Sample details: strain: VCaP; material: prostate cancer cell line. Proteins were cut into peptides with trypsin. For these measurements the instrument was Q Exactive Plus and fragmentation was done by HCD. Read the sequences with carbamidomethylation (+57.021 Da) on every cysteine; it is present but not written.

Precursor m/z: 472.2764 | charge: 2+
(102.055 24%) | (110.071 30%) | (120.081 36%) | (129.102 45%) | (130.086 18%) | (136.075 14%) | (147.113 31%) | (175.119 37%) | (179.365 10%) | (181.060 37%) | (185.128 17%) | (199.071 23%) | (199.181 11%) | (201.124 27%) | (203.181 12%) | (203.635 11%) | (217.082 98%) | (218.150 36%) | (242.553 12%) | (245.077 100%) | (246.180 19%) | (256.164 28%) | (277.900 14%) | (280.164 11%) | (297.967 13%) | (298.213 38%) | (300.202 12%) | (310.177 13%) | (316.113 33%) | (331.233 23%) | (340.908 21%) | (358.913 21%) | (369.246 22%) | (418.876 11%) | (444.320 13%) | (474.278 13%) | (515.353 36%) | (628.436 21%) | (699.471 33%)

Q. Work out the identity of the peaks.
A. 147.113 [y(1)] | 218.150 [y(2)] | 331.233 [y(3)] | 444.320 [y(4)] | 515.353 [y(5)] | 628.436 [y(6)] | 699.471 [y(7)] | 245.077 [b(2)] | 316.113 [b(3)] | 129.102 [y(1)-18] | 130.086 [y(1)-17] | 201.124 [y(2)-17] | 217.082 [a(2)] | 185.128 [int AL] | 256.164 [int ALA] | 298.213 [int LAI] | 369.246 [int ALAI] | 102.055 [imm(E)]

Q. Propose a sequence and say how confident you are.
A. DEALAILAK
Match confidence: 99%

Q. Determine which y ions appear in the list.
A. y1, y2, y3, y4, y5, y6 and y7.

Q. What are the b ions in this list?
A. b2 and b3.

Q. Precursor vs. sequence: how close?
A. The error is -0.4 ppm, given a calculated m/z of 472.2766.